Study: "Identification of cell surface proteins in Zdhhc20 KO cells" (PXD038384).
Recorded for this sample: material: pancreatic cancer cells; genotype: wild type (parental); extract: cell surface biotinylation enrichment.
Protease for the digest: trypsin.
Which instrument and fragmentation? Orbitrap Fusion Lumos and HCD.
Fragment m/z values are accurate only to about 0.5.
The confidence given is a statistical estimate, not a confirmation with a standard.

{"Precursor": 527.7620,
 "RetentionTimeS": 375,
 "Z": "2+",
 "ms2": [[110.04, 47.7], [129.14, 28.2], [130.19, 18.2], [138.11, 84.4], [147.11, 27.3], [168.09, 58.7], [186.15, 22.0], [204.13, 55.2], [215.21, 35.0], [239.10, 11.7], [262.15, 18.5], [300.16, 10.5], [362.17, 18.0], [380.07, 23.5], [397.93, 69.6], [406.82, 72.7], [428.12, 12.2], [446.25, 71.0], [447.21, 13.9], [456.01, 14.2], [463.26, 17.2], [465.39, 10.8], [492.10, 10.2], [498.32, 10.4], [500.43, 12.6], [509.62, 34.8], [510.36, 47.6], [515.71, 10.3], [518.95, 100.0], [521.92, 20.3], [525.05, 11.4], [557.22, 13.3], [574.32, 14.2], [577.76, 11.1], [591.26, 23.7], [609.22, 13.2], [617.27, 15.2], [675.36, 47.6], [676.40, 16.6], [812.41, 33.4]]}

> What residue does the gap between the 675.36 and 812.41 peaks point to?
Observed difference: 137.05. Matching residue: histidine (H). Residue mass: 137.06.

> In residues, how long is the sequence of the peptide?
9 residues long.

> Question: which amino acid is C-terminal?
Lysine, i.e. K.

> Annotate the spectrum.
110.04,Imm-H
129.14,y1-H2O+
147.11,y1+
215.21,a2+
262.15,y2+
362.17,b3-H2O+
380.07,b3+
406.82,y7++
446.25,y4+
447.21,y4+ isotope
463.26,b4-H2O+ or y8++
518.95,prec-H2O++
557.22,y5-NH3+
574.32,y5+
591.26,b5-H2O+
609.22,b5+
675.36,y6+
676.40,y6+ isotope
812.41,y7+

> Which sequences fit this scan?
1. EIHTQPSDK, probability 99%

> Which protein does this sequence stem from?
Uncharacterized protein (Q8BR82), residues 651 to 659.

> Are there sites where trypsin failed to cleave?
None were missed.

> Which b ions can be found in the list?
b3 and b5.

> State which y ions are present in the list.
y1, y2, y4, y5, y6 and y7.